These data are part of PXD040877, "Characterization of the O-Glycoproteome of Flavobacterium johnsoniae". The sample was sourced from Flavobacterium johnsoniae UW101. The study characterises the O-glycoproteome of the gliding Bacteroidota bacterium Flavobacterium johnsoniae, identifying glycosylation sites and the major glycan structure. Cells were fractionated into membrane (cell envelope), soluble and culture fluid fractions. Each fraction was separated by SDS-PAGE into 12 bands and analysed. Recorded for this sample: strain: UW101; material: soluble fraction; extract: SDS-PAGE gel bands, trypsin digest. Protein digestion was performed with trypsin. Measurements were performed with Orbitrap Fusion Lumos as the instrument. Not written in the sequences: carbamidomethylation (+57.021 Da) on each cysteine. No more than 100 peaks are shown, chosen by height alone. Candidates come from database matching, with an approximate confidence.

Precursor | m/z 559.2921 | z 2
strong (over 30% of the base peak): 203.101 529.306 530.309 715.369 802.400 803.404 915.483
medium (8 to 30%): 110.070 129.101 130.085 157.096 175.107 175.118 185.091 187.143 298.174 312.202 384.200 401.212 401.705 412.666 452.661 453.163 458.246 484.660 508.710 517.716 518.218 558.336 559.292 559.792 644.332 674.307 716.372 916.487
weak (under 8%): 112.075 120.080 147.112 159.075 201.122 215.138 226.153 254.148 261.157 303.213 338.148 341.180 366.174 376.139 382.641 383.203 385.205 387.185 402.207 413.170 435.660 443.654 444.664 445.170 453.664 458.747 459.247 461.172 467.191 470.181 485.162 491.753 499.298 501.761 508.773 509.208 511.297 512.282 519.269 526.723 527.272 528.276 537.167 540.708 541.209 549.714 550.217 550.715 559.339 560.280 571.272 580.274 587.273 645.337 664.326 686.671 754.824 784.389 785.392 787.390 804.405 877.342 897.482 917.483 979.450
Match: TTLSADPERK
Estimated confidence: secure
PTMs: none; Calculated monoisotopic mass: 1116.5775 Da; From protein: Phosphoenolpyruvate carboxykinase (ATP) (pckA, A5FK68); Location: 244-253; Stretches of unproven order: P7-E8
Ion assignments:
mz,ion
129.101,y(1)-H2O
130.085,y(1)-NH3
147.112,y(1)
159.075,internal-SA
175.107,a(2)
185.091,b(2)-H2O
187.143,internal-TL-CO
201.122,internal-LS
203.101,b(2)
215.138,internal-TL
298.174,b(3)-H2O
303.213,y(2)
383.203,internal-PER
387.185,internal-LSAD
401.705,y(7)++
402.207,y(7)++ 13C
458.246,y(8)++
458.747,y(8)++ 13C
459.247,y(8)++ 13C2
508.773,y(9)++
511.297,y(4)-H2O
512.282,y(4)-NH3
529.306,y(4)
530.309,y(4) 13C
559.292,prec++
559.792,prec++ 13C
571.272,b(6)-H2O
644.332,y(5)
645.337,y(5) 13C
715.369,y(6)
716.372,y(6) 13C
784.389,y(7)-H2O
785.392,y(7)-H2O 13C
802.400,y(7)
803.404,y(7) 13C
804.405,y(7) 13C2
897.482,y(8)-H2O
915.483,y(8)
916.487,y(8) 13C
917.483,y(8) 13C2